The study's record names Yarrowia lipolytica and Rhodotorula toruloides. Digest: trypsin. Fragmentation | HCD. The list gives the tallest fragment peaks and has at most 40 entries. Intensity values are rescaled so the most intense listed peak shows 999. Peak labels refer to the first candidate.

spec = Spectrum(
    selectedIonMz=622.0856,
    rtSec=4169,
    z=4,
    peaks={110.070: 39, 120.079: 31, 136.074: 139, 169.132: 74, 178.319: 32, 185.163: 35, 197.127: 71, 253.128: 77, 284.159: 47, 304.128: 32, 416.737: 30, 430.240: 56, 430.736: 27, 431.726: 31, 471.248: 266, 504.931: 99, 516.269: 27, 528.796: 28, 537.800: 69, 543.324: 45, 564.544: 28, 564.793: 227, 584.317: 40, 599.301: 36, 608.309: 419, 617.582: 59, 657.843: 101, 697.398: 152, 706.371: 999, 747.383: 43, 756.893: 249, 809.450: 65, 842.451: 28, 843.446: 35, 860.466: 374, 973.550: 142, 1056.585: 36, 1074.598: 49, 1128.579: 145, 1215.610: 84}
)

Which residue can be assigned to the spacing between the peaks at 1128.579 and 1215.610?
A difference of 87.031 is observed; it matches serine (S), residue mass 87.032.

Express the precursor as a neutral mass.
That works out to 2484.313 Da: (m/z − 1.00728) × 4.

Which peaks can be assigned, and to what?
y4 at 430.240, y5 at 543.324, y7 at 843.446, y9(2+) at 516.269, y10 at 1128.579, y10(2+) at 564.793, y11 at 1215.610, y11(2+) at 608.309, y12(2+) at 657.843, y13(2+) at 706.371, y13(3+) at 471.248, y14(2+) at 756.893, y14(3+) at 504.931, b5 at 584.317, b6 at 697.398, b7 at 860.466, b7(2+) at 430.736, b8 at 973.550, b9 at 1074.598, b9(2+) at 537.800, y11-H2O(2+) at 599.301, b7-H2O at 842.451, b9-H2O at 1056.585, b9-H2O(2+) at 528.796, a2 at 185.163, precursor-H2O(4+) at 617.582, internal PV-CO at 169.132, internal PV at 197.127, internal PVS at 284.159, imm. H at 110.070, imm. F at 120.079, imm. Y at 136.074

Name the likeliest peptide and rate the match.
{"IVHSFLYITPVSPSTHYLSPAR": "99%"}

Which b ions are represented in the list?
b5, b6, b7, b8 and b9.

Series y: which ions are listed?
y4, y5, y7, y9, y10, y11, y12, y13 and y14.

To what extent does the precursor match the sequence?
Error in ppm: -1.3 (calculated m/z 622.0864).

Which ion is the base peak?
mz=706.371; ion=y13(2+); description=the last 13 residues (PVSPSTHYLSPAR), charge 2+